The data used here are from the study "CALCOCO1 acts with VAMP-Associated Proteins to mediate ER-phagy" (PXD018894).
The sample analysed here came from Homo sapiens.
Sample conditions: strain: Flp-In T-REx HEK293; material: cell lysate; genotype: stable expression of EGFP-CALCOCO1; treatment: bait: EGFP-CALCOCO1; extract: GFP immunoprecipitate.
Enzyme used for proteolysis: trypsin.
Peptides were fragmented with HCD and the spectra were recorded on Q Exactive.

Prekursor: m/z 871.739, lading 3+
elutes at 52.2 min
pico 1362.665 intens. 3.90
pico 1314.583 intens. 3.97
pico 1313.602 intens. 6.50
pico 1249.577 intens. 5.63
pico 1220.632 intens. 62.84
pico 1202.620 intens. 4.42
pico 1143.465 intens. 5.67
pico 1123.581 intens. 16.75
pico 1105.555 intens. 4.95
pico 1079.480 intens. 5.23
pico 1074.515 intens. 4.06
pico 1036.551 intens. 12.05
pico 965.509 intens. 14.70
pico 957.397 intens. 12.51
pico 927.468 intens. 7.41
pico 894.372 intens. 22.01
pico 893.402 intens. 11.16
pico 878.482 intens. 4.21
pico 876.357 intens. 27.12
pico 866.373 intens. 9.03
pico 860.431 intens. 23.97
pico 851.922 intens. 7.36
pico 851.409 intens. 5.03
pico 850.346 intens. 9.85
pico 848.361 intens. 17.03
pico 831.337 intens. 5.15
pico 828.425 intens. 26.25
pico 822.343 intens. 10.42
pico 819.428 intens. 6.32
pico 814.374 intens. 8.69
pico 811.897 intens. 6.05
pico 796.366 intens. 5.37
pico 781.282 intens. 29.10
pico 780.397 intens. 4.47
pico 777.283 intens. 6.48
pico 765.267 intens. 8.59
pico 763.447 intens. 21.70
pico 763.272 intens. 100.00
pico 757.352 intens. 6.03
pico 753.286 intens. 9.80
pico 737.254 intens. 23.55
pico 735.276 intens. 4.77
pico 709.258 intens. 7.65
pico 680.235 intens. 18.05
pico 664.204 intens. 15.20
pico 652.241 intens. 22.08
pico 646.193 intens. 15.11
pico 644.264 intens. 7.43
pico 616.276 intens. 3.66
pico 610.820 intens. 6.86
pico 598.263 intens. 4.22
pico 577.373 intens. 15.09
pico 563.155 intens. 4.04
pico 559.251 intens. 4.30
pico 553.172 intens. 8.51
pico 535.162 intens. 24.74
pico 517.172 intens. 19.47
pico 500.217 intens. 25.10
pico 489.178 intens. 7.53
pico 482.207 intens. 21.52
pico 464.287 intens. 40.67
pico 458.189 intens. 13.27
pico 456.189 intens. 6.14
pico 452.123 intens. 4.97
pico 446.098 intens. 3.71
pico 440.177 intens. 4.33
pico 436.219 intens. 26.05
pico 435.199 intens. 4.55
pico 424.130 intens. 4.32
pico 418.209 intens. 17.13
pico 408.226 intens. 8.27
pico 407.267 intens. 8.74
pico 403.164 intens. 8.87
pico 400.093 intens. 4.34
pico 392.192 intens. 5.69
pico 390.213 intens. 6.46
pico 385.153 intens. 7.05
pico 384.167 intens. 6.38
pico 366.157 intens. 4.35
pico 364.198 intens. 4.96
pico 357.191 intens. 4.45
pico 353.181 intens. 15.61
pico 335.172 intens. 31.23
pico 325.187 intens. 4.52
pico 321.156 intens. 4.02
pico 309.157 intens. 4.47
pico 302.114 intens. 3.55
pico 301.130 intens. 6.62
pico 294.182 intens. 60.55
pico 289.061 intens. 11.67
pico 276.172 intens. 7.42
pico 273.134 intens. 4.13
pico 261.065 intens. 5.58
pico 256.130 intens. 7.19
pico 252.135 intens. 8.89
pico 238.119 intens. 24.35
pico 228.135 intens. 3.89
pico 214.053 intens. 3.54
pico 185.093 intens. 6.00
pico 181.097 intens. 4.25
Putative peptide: VEC(triox)HYTLPPGTM(ox)PSASDWIGIFK
Match confidence: more likely than not
Also possible: VEC(triox)HYTLPP(ox)GTMPSASDWIGIFK (less likely)
These differ only in where the modification sits.
Protein: Calcium-binding and coiled-coil domain-containing protein 1 (CALCOCO1, Q9P1Z2); Residues: 30-52; Species: Homo sapiens; Measured neutral mass: 2612.195 Da
Peaks accounted for (best match): 185.093 = int(PS), 238.119 = int(PGT-H2O), 252.135 = int(PPG), 256.130 = int(PGT), 261.065 = int(C(triox)H-CO), 273.134 = int(HY-CO), 276.172 = y2-H2O, 289.061 = int(C(triox)H), 294.182 = y2, 301.130 = int(HY), 302.114 = int(DW), 353.181 = int(PPGT), 357.191 = int(WIG), 403.164 = int(PGTM(ox)), 407.267 = y3, 452.123 = int(C(triox)HY), 458.189 = int(PSASD), 464.287 = y4, 489.178 = a4, 500.217 = int(PPGTM(ox)), 517.172 = b4, 553.172 = int(C(triox)HYT), 577.373 = y5, 610.820 = y11++, 644.264 = int(PSASDW), 652.241 = a5, 680.235 = b5, 753.286 = a6, 763.272 = b6-H2O, 763.447 = y6, 781.282 = b6, 811.897 = y15++, 828.425 = y16-CH4SO++, 851.922 = y16-NH3++, 860.431 = y16++, 866.373 = a7, 876.357 = b7-H2O, 878.482 = y7, 894.372 = b7, 965.509 = y8, 1036.551 = y9, 1123.581 = y10, 1202.620 = y11-H2O, 1220.632 = y11